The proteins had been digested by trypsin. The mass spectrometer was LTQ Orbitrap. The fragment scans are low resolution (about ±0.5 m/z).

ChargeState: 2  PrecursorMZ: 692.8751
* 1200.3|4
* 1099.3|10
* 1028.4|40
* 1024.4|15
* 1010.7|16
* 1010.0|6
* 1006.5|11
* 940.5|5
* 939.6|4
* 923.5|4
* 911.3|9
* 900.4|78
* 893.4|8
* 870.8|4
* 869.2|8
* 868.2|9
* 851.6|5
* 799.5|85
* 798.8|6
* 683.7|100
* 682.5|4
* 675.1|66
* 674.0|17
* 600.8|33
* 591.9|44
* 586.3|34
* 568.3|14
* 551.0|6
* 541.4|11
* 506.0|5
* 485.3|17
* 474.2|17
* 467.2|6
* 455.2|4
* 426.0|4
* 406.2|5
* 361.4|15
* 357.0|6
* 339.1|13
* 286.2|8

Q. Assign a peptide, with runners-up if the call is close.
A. AITAQTPDILGER
Assignment confidence: very high

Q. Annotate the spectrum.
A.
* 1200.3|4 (n/a)
* 1099.3|10 (y10)
* 1028.4|40 (y9)
* 1024.4|15 (b10)
* 1010.7|16 (n/a)
* 1010.0|6 (n/a)
* 1006.5|11 (b10-18)
* 940.5|5 (n/a)
* 939.6|4 (n/a)
* 923.5|4 (n/a)
* 911.3|9 (b9)
* 900.4|78 (y8)
* 893.4|8 (b9-18)
* 870.8|4 (n/a)
* 869.2|8 (n/a)
* 868.2|9 (n/a)
* 851.6|5 (n/a)
* 799.5|85 (y7)
* 798.8|6 (n/a)
* 683.7|100 (precursor-18(2+))
* 682.5|4 (n/a)
* 675.1|66 (n/a)
* 674.0|17 (n/a)
* 600.8|33 (y11(2+))
* 591.9|44 (y11-18(2+))
* 586.3|34 (b6)
* 568.3|14 (b6-18)
* 551.0|6 (n/a)
* 541.4|11 (y10-18(2+))
* 506.0|5 (n/a)
* 485.3|17 (b5)
* 474.2|17 (y4)
* 467.2|6 (b5-18)
* 455.2|4 (n/a)
* 426.0|4 (n/a)
* 406.2|5 (n/a)
* 361.4|15 (y3)
* 357.0|6 (b4)
* 339.1|13 (b4-18)
* 286.2|8 (n/a)

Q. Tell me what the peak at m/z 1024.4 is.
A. The ion b10 accounts for m/z 1024.4: the first 10 residues (AITAQTPDIL), charge 1+.

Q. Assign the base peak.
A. m/z 683.7 is due to precursor-18(2+), that is, the whole peptide after loss of water.

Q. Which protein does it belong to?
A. T-complex protein 1 subunit alpha (Os04g0551800, Q7FAT6), residues 2 to 14.